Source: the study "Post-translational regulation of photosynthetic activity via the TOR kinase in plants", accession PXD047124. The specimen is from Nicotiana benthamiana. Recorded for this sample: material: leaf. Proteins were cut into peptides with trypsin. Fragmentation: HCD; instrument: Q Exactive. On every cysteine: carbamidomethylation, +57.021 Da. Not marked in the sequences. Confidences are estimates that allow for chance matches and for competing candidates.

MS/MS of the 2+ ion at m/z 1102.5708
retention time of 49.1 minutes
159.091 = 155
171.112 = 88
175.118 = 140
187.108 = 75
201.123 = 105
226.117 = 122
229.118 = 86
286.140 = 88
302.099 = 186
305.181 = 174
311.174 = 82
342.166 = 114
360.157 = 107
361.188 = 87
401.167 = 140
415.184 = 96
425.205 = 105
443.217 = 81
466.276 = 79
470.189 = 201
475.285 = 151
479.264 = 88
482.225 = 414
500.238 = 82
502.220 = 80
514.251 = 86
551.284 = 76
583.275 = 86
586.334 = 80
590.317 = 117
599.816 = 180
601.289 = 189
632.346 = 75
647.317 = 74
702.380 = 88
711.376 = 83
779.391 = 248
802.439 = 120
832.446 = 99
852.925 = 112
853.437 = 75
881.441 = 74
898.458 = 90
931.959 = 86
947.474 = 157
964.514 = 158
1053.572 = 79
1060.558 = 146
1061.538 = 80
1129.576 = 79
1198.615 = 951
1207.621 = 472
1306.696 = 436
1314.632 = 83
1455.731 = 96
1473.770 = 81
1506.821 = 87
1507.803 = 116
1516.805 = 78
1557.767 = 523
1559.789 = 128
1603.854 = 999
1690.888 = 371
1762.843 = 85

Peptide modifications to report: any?
No reportable modification.

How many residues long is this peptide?
Peptide length = 21 residues.

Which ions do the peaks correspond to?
[(171.112, "b2"), (286.140, "b3"), (302.099, "int(ADD)"), (305.181, "y3"), (401.167, "b4"), (415.184, "int(ADDL)"), (475.285, "y5"), (514.251, "b5"), (583.275, "b6-H2O"), (590.317, "y6"), (601.289, "b6"), (802.439, "y15²⁺"), (832.446, "y8"), (898.458, "b9"), (947.474, "y9"), (1060.558, "y10"), (1207.621, "y11"), (1306.696, "y12"), (1506.821, "y14"), (1603.854, "y15"), (1690.888, "y16")]

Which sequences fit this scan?
VADDLSPSIVFIDEIDAVGTK
ID confidence: 99%

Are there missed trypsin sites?
No, none.

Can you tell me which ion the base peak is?
Peak at m/z 1603.854, assigned y15: the last 15 residues (PSIVFIDEIDAVGTK), charge 1+.